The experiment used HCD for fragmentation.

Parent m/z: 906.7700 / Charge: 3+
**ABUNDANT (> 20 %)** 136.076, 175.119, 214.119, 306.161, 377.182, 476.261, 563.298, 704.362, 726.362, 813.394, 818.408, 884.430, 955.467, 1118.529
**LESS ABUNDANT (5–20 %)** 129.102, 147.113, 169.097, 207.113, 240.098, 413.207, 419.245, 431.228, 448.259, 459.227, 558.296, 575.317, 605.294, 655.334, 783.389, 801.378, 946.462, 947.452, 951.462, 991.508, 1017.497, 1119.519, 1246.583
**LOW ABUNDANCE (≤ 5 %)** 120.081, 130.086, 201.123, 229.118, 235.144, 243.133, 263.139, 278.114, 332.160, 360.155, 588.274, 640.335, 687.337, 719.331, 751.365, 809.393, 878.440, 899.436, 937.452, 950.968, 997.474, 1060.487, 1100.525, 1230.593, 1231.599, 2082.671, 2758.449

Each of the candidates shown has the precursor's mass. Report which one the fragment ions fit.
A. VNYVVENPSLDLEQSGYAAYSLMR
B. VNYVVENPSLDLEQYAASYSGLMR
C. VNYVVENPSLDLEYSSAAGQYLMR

VNYVVENPSLDLEQYAASYSGLMR, option B.

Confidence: 0.99
Assignments: 476.261 (y4), 813.394 (y7), 884.430 (y8), 563.298 (y5), 955.467 (y9), 377.182 (b3), 726.362 (y6), 136.076 (imm. Y), 214.119 (b2), 306.161 (y2), 818.408 (b7), 704.362 (b6), 175.119 (y1), 1118.529 (y10), 575.317 (b5), 801.378 (b7-NH3), 1246.583 (y11), 655.334 (internal-PSLDLE), 419.245 (y3), 459.227 (b4-NH3), 413.207 (internal-PSLD), 558.296 (b5-NH3), 1231.599 (b11 M+1), 229.118 (internal-VE), 235.144 (internal-YV-CO), 1230.593 (b11), 687.337 (b6-NH3), 937.452 (y9-H2O), 201.123 (internal-SL), 278.114 (internal-NY), 263.139 (internal-YV), 1100.525 (y10-H2O), 243.133 (internal-LE), 950.968 (y17^2+), 360.155 (b3-NH3)